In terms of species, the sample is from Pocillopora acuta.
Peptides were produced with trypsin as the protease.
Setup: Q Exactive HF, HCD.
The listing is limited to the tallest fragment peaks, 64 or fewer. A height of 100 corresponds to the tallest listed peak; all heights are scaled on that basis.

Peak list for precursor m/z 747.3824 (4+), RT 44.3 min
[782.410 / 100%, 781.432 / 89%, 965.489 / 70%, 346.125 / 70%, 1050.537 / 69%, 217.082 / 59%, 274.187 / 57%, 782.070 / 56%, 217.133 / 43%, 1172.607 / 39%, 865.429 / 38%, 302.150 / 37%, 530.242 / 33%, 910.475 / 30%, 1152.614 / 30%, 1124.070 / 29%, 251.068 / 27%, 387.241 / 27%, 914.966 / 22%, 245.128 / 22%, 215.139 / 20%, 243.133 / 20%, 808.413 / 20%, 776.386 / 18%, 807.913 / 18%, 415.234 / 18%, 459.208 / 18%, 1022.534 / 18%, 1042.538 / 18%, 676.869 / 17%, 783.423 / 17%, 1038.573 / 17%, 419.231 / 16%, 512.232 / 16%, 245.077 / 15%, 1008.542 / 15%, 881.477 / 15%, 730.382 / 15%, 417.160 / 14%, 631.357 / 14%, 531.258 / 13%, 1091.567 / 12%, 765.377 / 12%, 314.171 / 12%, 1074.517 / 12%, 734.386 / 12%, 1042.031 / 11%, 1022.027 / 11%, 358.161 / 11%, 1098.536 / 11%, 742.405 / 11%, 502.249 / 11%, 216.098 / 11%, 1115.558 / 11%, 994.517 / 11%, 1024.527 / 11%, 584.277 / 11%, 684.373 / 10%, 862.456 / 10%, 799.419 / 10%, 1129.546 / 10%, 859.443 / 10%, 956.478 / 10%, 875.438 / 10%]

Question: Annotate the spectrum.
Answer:
684.373 y6
781.432 y7 +P
910.475 y8 +E
1038.573 y9 +K
1152.614 y10 +N
676.869 y12²⁺ +TV
734.386 y13²⁺ +D
807.913 y14²⁺ +F
865.429 y15²⁺ +D
914.966 y16²⁺ +V
965.489 y17²⁺ +T
1022.027 y18²⁺ +I
1050.537 y19²⁺ +G
1124.070 y20²⁺ +F
1172.607 y21²⁺ +P
782.070 y21³⁺
217.082 b2 +TD
346.125 b3 +E
459.208 b4 +I
530.242 b5 +A
956.478 y17-H2O²⁺
1042.031 y19-NH3²⁺
1115.558 y20-NH3²⁺
512.232 b5-H2O
502.249 a5
215.139 int(IT)
217.133 int(PF-CO)
243.133 int(EI)
245.077 int(DE)
245.128 int(PF)
302.150 int(PFG)
314.171 int(EIA)
358.161 int(DEI)
415.234 int(IPFG)
419.231 int(FGIT)
782.410 y21³⁺ isotope
808.413 y14²⁺ isotope
1022.534 y18²⁺ isotope
1042.538 y19-NH3²⁺ isotope

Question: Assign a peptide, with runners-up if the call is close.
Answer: TDEIAIPFGITVDFDTVNKEPHSATLR
Match confidence: 0.99

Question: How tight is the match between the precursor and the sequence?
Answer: Error -2.6 ppm vs. calculated m/z 747.3844.

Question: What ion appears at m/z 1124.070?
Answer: The m/z 1124.070 peak is y20²⁺, meaning the last 20 residues (FGITVDFDTVNKEPHSATLR), charge 2+.

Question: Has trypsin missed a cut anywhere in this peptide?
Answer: The number of missed sites is 1: after K19.